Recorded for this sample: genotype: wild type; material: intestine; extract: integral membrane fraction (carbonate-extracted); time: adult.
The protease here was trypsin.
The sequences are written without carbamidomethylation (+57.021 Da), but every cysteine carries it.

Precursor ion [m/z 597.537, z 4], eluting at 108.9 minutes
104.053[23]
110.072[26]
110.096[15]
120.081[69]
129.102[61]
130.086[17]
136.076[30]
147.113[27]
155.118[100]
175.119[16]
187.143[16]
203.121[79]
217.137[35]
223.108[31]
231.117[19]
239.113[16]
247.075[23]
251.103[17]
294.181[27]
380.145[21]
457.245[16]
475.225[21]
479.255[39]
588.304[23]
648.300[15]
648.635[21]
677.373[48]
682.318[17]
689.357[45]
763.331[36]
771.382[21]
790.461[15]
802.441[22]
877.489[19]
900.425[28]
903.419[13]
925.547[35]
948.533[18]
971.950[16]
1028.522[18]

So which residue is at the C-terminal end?
Lysine [K].

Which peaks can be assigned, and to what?
147.11 → y(1) +K
294.18 → y(2) +F
457.25 → y(3) +Y
771.38 → y(5) +WQ
900.43 → y(6) +E
1028.52 → y(7) +K
903.42 → y(13)²⁺
971.95 → y(14)²⁺ +H
648.30 → y(14)³⁺
231.12 → b(2) +VM
129.10 → y(1)-H2O
130.09 → y(1)-NH3
203.12 → a(2)
239.11 → internal-TH
104.05 → M immonium
110.07 → H immonium
120.08 → F immonium
136.08 → Y immonium
648.64 → y(14)³⁺ isotope

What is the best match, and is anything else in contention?
1. VMITHCNLNEFKEWQYFK (prob. 99%)

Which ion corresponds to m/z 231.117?
The peak at m/z 231.117 is assigned to b(2), which represents the first 2 residues (VM), charge 1+.

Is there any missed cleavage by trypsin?
1 missed, following K12.